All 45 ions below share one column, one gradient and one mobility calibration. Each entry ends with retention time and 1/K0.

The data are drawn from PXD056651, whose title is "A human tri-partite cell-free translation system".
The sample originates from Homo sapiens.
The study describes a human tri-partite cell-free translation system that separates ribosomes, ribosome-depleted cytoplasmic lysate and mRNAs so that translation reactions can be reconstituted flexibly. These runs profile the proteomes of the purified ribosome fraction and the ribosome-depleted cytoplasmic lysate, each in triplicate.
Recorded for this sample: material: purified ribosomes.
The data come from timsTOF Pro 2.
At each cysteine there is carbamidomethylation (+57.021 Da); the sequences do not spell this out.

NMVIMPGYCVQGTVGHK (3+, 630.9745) RT 63.5 min; 1/K0 = 0.896
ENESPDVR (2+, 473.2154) RT 11.5 min; 1/K0 = 0.803
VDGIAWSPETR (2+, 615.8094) RT 57.5 min; 1/K0 = 0.888
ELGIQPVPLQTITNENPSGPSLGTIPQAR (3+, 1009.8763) RT 99.7 min; 1/K0 = 1.022
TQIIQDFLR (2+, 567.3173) RT 77.9 min; 1/K0 = 0.876
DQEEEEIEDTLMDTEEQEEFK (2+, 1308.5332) RT 90.0 min; 1/K0 = 1.287
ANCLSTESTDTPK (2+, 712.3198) RT 21.7 min; 1/K0 = 1.010
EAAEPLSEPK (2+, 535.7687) RT 25.8 min; 1/K0 = 0.848
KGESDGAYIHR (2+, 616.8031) RT 10.6 min; 1/K0 = 0.887
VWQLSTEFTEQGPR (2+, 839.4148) RT 75.5 min; 1/K0 = 1.055
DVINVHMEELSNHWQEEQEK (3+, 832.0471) RT 65.9 min; 1/K0 = 0.982
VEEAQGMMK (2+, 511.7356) RT 21.1 min; 1/K0 = 0.830
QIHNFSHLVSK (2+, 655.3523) RT 26.2 min; 1/K0 = 0.968
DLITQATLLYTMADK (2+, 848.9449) RT 104.6 min; 1/K0 = 1.136
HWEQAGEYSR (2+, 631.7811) RT 18.3 min; 1/K0 = 0.907
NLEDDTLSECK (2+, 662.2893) RT 34.1 min; 1/K0 = 0.941
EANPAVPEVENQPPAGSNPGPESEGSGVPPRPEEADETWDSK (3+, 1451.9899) RT 64.5 min; 1/K0 = 1.170
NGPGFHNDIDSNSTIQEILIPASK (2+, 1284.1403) RT 82.5 min; 1/K0 = 1.295
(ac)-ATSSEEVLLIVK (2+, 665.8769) RT 96.7 min; 1/K0 = 0.996
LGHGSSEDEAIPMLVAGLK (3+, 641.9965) RT 82.6 min; 1/K0 = 0.821
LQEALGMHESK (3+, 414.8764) RT 24.4 min; 1/K0 = 0.745
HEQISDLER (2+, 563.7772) RT 21.2 min; 1/K0 = 0.904
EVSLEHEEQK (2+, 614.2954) RT 15.2 min; 1/K0 = 0.916
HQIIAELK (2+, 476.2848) RT 31.6 min; 1/K0 = 0.851
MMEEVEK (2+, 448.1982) RT 19.8 min; 1/K0 = 0.802
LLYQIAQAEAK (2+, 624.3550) RT 57.4 min; 1/K0 = 0.931
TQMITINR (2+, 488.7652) RT 39.0 min; 1/K0 = 0.819
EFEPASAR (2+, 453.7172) RT 20.7 min; 1/K0 = 0.781
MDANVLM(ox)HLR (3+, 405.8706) RT 52.3 min; 1/K0 = 0.719
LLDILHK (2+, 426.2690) RT 52.4 min; 1/K0 = 0.770
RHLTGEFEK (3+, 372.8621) RT 12.0 min; 1/K0 = 0.742
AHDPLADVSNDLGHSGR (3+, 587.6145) RT 47.6 min; 1/K0 = 0.889
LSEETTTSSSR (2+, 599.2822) RT 11.0 min; 1/K0 = 0.863
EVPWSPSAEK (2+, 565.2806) RT 43.8 min; 1/K0 = 0.858
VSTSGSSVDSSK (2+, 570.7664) RT 9.6 min; 1/K0 = 0.872
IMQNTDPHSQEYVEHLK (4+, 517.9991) RT 36.2 min; 1/K0 = 0.789
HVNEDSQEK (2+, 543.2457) RT 2.0 min; 1/K0 = 0.850
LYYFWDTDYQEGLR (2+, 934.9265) RT 93.0 min; 1/K0 = 1.177
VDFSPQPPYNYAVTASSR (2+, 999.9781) RT 72.4 min; 1/K0 = 1.132
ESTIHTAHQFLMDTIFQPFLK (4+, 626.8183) RT 103.8 min; 1/K0 = 0.885
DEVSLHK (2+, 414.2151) RT 13.5 min; 1/K0 = 0.746
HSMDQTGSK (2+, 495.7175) RT 3.6 min; 1/K0 = 0.790
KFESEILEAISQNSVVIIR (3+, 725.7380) RT 103.4 min; 1/K0 = 0.972
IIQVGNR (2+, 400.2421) RT 22.3 min; 1/K0 = 0.719
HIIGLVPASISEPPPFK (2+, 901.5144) RT 84.7 min; 1/K0 = 1.121